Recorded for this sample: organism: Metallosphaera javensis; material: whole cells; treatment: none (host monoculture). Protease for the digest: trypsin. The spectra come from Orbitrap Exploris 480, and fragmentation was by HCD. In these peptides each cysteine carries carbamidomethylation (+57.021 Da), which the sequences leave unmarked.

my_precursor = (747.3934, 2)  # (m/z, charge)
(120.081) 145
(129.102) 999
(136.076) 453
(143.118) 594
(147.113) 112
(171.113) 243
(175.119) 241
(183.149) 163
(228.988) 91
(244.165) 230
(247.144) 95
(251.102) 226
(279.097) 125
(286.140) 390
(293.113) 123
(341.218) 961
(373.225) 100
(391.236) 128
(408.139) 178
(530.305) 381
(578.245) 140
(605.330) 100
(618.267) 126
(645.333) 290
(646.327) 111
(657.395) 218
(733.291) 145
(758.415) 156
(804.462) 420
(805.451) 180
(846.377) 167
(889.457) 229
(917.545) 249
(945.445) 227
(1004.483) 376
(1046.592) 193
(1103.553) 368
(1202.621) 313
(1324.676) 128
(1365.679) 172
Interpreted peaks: 175.119 = y1+ +R, 645.333 = y6+, 758.415 = y7+ +L, 889.457 = y8+ +M, 1004.483 = y9+ +D, 1103.553 = y10+ +V, 1202.621 = y11+ +V, 1365.679 = y12+ +Y, 391.236 = b3+ +KYV, 605.330 = b5+ +VD, 373.225 = b3-H2O+, 136.076 = imm. Y
Interpretation: KYVVDMLNGS[+27.9949]AIR [probable, 85%]
Mods: formylation on S10 | Molecular formula: C65H108N18O20S | Calculated monoisotopic mass: 1492.7708 Da | Precursor error: +1.0 ppm | Explained intensity: 28% | Backbone bonds with an ion: 8 of 12 | Observed mass: 1492.772 Da | Order not fixed by the main ion series: N8-I12